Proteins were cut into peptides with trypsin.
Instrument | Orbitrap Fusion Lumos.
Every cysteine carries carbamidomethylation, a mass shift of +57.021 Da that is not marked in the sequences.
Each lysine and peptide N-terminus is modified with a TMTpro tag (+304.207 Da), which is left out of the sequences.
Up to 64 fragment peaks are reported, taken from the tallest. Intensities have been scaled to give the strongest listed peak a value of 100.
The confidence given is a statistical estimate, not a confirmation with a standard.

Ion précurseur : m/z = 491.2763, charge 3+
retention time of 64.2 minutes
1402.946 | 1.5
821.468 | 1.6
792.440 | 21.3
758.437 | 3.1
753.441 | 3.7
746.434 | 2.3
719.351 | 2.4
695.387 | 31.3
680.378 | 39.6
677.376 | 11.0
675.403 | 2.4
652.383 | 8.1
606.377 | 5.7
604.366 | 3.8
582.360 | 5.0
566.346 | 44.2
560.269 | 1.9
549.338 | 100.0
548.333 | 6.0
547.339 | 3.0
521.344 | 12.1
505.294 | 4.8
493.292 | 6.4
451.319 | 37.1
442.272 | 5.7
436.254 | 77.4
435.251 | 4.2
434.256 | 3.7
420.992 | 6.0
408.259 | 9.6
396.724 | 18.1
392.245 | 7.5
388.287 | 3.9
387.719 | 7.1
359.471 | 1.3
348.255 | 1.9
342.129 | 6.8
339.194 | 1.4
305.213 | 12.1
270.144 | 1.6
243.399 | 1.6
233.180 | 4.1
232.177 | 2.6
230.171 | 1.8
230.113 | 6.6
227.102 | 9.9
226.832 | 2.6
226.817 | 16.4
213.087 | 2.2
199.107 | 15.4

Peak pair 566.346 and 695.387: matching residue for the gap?
Difference 129.041, in line with glutamate (E) (residue mass 129.043).

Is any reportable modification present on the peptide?
No modifications to list.

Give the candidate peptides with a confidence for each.
MLMPEDK
How sure: 99%

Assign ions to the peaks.
451.32 y1; 566.35 y2; 695.39 y3; 792.44 y4; 396.72 y4++; 436.25 b1; 549.34 b2; 680.38 b3; 548.33 y2-H2O; 677.38 y3-H2O; 339.19 y3-H2O++; 387.72 y4-H2O++; 408.26 a1; 521.34 a2; 652.38 a3; 199.11 internal PE-CO; 227.10 internal PE; 342.13 internal PED; 305.21 tag ion